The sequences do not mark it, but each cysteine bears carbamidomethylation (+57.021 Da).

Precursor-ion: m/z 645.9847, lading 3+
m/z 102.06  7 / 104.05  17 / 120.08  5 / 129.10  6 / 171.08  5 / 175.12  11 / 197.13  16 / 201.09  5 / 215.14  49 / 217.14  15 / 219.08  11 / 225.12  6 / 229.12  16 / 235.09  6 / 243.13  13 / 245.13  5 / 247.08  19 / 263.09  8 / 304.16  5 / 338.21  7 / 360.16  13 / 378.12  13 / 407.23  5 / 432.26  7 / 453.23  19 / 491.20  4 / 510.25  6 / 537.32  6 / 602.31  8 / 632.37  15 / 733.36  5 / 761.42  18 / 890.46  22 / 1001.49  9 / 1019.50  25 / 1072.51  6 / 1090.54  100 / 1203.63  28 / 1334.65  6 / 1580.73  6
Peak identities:
ion	m/z
y1	175.12
y2	304.16
y3	432.26
y5	632.37
y6	761.42
y7	890.46
y8	1019.50
y8^2	510.25
y9	1090.54
y10	1203.63
y10^2	602.31
y11	1334.65
y12^2	733.36
y13	1580.73
b2	243.13
y8-18	1001.49
b2-18	225.12
b3-18	338.21
b4-18	453.23
a1	102.06
a2	215.14
int. AE	201.09
int. MI-28	217.14
int. DM-28	219.08
int. LD	229.12
int. MM-28	235.09
int. MI	245.13
int. DM	247.08
int. MM	263.09
int. LDM	360.16
int. DMM	378.12
int. LDMM	491.20
Imm-M	104.05
Interpretation: ELLDMMIAEEESLKER (prob. 99%)
PTMs: none
Monoisotopic mass: 1934.9329 Da
Precursor mass error: -0.3 ppm
Explained intensity: 91%
Bonds covered: 13 of 15
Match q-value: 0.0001
From protein: Protein regulator of cytokinesis 1 (PRC1, O43663)
Protein positions: 49-64
Measured neutral mass: 1934.932 Da

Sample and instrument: The specimen is from Homo sapiens. Recorded for this sample: strain: MCF7; material: whole cell lysate; extract: affinity pull-down on immobilised UNC0965 (biotinylated UNC0638). Proteins were cut into peptides with trypsin. The peptides were measured on Q Exactive. Processing: isotope clusters collapsed and converted to charge 1; other peaks left as measured.